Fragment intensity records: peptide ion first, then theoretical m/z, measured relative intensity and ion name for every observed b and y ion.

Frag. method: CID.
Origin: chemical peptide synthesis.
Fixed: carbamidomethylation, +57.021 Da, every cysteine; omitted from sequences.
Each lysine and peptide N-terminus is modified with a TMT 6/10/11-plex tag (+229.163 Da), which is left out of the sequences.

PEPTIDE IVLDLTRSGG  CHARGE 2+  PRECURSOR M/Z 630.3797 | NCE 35
343.254 | 23 = b1
376.194 | 2 = y4
442.323 | 19 = b2
477.242 | 3 = y5
520.837 | 28 = b7(2+)
555.407 | 15 = b3
564.353 | 9 = b8(2+)
590.326 | 98 = y6
592.864 | 9 = b9(2+)
670.434 | 100 = b4
705.353 | 10 = y7
783.518 | 13 = b5
818.437 | 17 = y8
884.565 | 8 = b6
917.505 | 36 = y9

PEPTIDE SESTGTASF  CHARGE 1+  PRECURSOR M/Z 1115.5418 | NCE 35
317.202 | 2 = b1
446.245 | 29 = b2
533.277 | 22 = b3
634.325 | 26 = b4
691.346 | 29 = b5
792.394 | 77 = b6
799.347 | 1 = y8
863.431 | 100 = b7
950.463 | 84 = b8

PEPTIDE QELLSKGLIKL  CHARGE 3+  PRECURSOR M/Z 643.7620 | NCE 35
358.229 | 18 = b1
487.271 | 34 = b2
489.360 | 31 = y2
565.407 | 24 = y6(2+)
579.368 | 46 = b6(2+)
600.355 | 100 = b3
602.444 | 28 = y3
607.879 | 29 = b7(2+)
608.923 | 45 = y7(2+)
664.421 | 41 = b8(2+)
665.465 | 39 = y8(2+)
713.440 | 19 = b4
715.528 | 9 = y4
720.963 | 45 = b9(2+)
722.007 | 67 = y9(2+)
772.549 | 37 = y5
786.529 | 63 = y10(2+)
800.472 | 8 = b5
899.592 | 1 = b10(2+)
1129.807 | 4 = y6
1157.729 | 1 = b6
1216.839 | 3 = y7
1327.835 | 2 = b8
1440.919 | 3 = b9

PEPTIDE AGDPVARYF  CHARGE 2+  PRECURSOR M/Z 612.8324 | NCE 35
301.207 | 2 = b1
329.150 | 1 = y2
358.229 | 2 = b2
376.708 | 1 = y6(2+)
448.761 | 10 = b7(2+)
473.256 | 100 = b3
530.293 | 5 = b8(2+)
570.308 | 2 = b4
669.377 | 3 = b5
740.414 | 2 = b6
752.409 | 86 = y6
924.457 | 1 = y8

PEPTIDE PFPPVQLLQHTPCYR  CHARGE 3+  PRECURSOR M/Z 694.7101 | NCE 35
249.610 | 2 = y3(2+)
327.223 | 1 = b1
338.182 | 4 = y2
417.190 | 13 = y6(2+)
474.291 | 69 = b2
481.219 | 5 = y7(2+)
498.213 | 6 = y3
537.761 | 8 = y8(2+)
571.344 | 11 = b3
594.303 | 8 = y9(2+)
595.266 | 100 = y4
658.332 | 7 = y10(2+)
668.397 | 11 = b4
696.313 | 3 = y5
707.867 | 4 = y11(2+)
744.432 | 61 = b11(2+)
756.393 | 2 = y12(2+)
767.465 | 40 = b5
792.959 | 2 = b12(2+)
804.919 | 31 = y13(2+)
833.372 | 80 = y6
872.974 | 4 = b13(2+)
878.454 | 3 = y14(2+)
895.524 | 63 = b6
954.506 | 17 = b14(2+)
961.431 | 48 = y7
1008.608 | 30 = b7
1074.515 | 17 = y8
1121.692 | 22 = b8
1187.599 | 7 = y9
1249.751 | 26 = b9
1315.658 | 2 = y10

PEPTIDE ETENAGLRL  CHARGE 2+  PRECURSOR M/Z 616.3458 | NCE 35
288.203 | 8 = y2
359.213 | 31 = b1
401.287 | 3 = y3
458.309 | 10 = y4
460.260 | 14 = b2
529.346 | 16 = y5
550.799 | 100 = b8(2+)
589.303 | 54 = b3
643.389 | 56 = y6
703.346 | 31 = b4
772.431 | 11 = y7
774.383 | 34 = b5
831.405 | 64 = b6
873.479 | 52 = y8
944.489 | 45 = b7